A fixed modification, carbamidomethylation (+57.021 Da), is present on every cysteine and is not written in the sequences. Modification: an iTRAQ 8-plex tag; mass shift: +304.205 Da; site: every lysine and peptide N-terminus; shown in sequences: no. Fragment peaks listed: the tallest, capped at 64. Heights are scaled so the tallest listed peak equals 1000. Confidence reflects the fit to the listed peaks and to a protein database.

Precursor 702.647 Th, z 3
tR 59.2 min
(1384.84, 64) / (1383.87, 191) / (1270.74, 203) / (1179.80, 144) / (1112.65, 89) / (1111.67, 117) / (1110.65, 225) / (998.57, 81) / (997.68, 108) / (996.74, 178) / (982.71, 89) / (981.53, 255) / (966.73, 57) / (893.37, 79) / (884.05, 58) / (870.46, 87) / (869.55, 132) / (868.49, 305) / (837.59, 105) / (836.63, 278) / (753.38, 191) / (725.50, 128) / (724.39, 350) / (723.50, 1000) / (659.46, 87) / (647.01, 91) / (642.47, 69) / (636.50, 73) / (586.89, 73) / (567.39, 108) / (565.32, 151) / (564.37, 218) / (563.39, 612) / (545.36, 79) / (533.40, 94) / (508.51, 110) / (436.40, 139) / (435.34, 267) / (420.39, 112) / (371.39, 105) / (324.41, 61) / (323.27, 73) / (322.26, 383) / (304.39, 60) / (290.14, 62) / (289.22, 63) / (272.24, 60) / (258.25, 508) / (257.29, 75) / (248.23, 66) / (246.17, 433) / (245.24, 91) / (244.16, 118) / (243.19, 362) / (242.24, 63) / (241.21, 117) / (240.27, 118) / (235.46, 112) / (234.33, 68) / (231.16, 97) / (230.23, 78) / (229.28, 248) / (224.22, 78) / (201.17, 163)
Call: DM[Oxidation]GEDLECLCQIM[Oxidation]R (very strong)
Chemical formula: C76[13C]7H140N23[15N]O31S4; Calculated monoisotopic mass: 2104.9204 Da; Backbone bonds with an ion: 12 of 13; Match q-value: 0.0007; Order taken from the database: G3-E4
Fragment assignments:
ion	m/z
y(5)	723.50
y(4)	563.39
y(2)	322.26
y(5) M+1	724.39
b(5)	868.49
y(6) or b(11) 2+	836.63
y(3)	435.34
b(6)	981.53
b(7)	1110.65
y(4) M+1	564.37
b(8)	1270.74
b(4)	753.38
b(9)	1383.87
b(5) M+1	869.55
b(7) M+1	1111.67
b(1)	420.39
b(2)	567.39
b(6) M+1	982.71
y(4)-H2O	545.36
b(9) M+1	1384.84
b(12)-H2O 2+	884.05
b(13) 2+	966.73

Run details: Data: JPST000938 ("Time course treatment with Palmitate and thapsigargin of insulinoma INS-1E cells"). The sample was obtained from Rattus rattus. Experimental condition: material: INS-1E insulinoma cells; strain: INS-1E. Peptides were produced with trypsin as the protease. Fragmentation by CID; spectra measured on LTQ Orbitrap Velos. Fragment tolerance: 0.5 m/z.